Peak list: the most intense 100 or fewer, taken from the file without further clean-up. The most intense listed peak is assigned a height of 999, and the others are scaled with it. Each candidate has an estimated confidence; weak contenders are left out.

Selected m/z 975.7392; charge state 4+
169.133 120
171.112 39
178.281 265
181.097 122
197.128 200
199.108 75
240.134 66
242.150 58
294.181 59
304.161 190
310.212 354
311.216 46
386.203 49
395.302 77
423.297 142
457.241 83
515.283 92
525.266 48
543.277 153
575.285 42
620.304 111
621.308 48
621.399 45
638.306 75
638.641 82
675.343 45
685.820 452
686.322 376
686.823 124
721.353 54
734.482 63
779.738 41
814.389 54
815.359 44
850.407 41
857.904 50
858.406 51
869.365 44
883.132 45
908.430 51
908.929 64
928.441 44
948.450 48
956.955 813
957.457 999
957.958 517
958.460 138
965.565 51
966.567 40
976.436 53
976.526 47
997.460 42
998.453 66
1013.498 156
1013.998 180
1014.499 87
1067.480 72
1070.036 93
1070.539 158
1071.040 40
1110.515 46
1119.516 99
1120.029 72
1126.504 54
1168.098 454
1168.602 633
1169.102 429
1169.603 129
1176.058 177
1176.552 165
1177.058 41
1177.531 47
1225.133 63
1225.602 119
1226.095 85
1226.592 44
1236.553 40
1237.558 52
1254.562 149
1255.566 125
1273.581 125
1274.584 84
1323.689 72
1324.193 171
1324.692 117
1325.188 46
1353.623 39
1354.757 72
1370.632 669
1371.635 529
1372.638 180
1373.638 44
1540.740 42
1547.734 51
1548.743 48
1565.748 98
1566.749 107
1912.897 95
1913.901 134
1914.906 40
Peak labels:
m/z 304.161: y2 +ER
m/z 675.343: y5 +KQD
m/z 1119.516: y8 +WEE
m/z 1273.581: y10 +PG
m/z 1370.632: y11 +P
m/z 685.820: y11(2+)
m/z 1540.740: y13 +GL
m/z 814.389: y14(2+) +S
m/z 857.904: y15(2+) +S
m/z 908.430: y16(2+) +T
m/z 1912.897: y17 +P
m/z 956.955: y17(2+)
m/z 638.306: y17(3+)
m/z 1013.498: y18(2+) +L
m/z 1070.036: y19(2+) +L
m/z 1168.098: y21(2+) +PV
m/z 1323.689: y24(2+) +PTL
m/z 386.203: b4
m/z 457.241: b5 +A
m/z 620.304: b6 +Y
m/z 721.353: b7 +T
m/z 997.460: b9 +FE
m/z 1126.504: b10 +E
m/z 1254.562: b11 +Q
m/z 1565.748: b14 +PTL
m/z 948.450: y17-NH3(2+)
m/z 240.134: b3-H2O
m/z 850.407: b8-H2O
m/z 1236.553: b11-H2O
m/z 1547.734: b14-H2O
m/z 169.133: int(PV-CO)
m/z 171.112: int(GL)
m/z 181.097: int(PT-H2O)
m/z 197.128: int(PV)
m/z 199.108: int(PT)
m/z 242.150: int(LQ)
m/z 310.212: int(LPV)
m/z 423.297: int(LPVL)
m/z 543.277: int(PTSSGL)
m/z 621.399: int(PTLPVL)
m/z 311.216: int(LPV) 13C
m/z 621.308: b6 13C
m/z 638.641: y17(3+) 13C
m/z 686.322: y11(2+) 13C
m/z 686.823: y11(2+) 13C2
m/z 858.406: y15(2+) 13C
m/z 908.929: y16(2+) 13C
m/z 957.457: y17(2+) 13C
m/z 957.958: y17(2+) 13C2
m/z 958.460: y17(2+) 13C3
m/z 1013.998: y18(2+) 13C
m/z 1014.499: y18(2+) 13C2
m/z 1070.539: y19(2+) 13C
m/z 1071.040: y19(2+) 13C2
m/z 1168.602: y21(2+) 13C
m/z 1169.102: y21(2+) 13C2
m/z 1169.603: y21(2+) 13C3
m/z 1237.558: b11-H2O 13C
m/z 1255.566: b11 13C
m/z 1274.584: y10 13C
m/z 1324.193: y24(2+) 13C
m/z 1324.692: y24(2+) 13C2
m/z 1325.188: y24(2+) 13C3
m/z 1371.635: y11 13C
m/z 1372.638: y11 13C2
m/z 1373.638: y11 13C3
m/z 1548.743: b14-H2O 13C
m/z 1566.749: b14 13C
m/z 1913.901: y17 13C
m/z 1914.906: y17 13C2
Shortlist:
1. GSLQAYTFEEQPTLPVLLPTSSGLPPGWEEKQDER (99%)
PTMs: none | Elemental formula: C175H267N43O58 | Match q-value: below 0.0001 | Source protein: E3 ubiquitin-protein ligase NEDD4 (NEDD4, P46934) | Residues: 746-780 | Protein's organism: Homo sapiens

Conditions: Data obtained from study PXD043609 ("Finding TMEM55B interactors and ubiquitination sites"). Species: Homo sapiens. Sample details: strain: U2OS; material: cells; genotype: overexpression of TMEM55B-GFP; extract: GFP immunoprecipitation, gel bands. Protein digestion was performed with trypsin. MS2 spectra: HCD, acquired on Orbitrap Fusion Lumos.